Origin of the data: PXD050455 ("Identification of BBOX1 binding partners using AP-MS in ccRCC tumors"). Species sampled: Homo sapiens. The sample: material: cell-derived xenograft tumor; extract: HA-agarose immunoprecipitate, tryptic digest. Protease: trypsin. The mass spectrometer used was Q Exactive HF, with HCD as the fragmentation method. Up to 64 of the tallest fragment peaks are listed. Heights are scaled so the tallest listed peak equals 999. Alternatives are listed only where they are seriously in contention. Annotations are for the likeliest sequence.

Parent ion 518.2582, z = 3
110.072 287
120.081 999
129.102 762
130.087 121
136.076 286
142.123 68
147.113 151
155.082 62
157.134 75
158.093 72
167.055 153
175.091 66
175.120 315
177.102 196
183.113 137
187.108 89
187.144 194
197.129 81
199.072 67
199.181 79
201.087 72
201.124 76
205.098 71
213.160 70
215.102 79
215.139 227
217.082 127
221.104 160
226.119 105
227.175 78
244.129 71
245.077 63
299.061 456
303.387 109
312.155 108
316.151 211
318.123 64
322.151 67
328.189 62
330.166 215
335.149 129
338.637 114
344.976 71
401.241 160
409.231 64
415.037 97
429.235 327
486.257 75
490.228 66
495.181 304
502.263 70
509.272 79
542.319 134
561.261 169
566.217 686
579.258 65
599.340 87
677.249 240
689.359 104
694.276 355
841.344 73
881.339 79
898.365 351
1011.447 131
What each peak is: 175.120 is y1 +R | 335.149 is y2 +C[Carbamidomethyl] | 495.181 is y3 +C[Carbamidomethyl] | 566.217 is y4 +A | 694.276 is y5 +Q | 841.344 is y6 +F | 898.365 is y7 +G | 1011.447 is y8 +I | 215.139 is b2 +IT | 330.166 is b3 +D | 429.235 is b4 +V | 542.319 is b5 +I | 158.093 is y1-NH3 | 318.123 is y2-NH3 | 677.249 is y5-NH3 | 881.339 is y7-NH3 | 197.129 is b2-H2O | 312.155 is b3-H2O | 187.144 is a2 | 401.241 is a4 | 177.102 is int(GF-CO) | 187.108 is int(DV-CO) | 199.072 is int(TD-H2O) | 199.181 is int(II-CO) | 205.098 is int(GF) | 213.160 is int(VI) | 215.102 is int(DV) | 217.082 is int(TD) | 227.175 is int(II) | 316.151 is int(TDV) | 328.189 is int(DVI) | 120.081 is imm(F)
Peptide call: ITDVIIGFQAC[Carbamidomethyl]C[Carbamidomethyl]R (99%)
PTMs: carbamidomethylation on C11 and carbamidomethylation on C12
Calculated mass: 1551.7538 Da
Precursor mass error: -0.6 ppm
Intensity explained: 59%
Protein's organism: Homo sapiens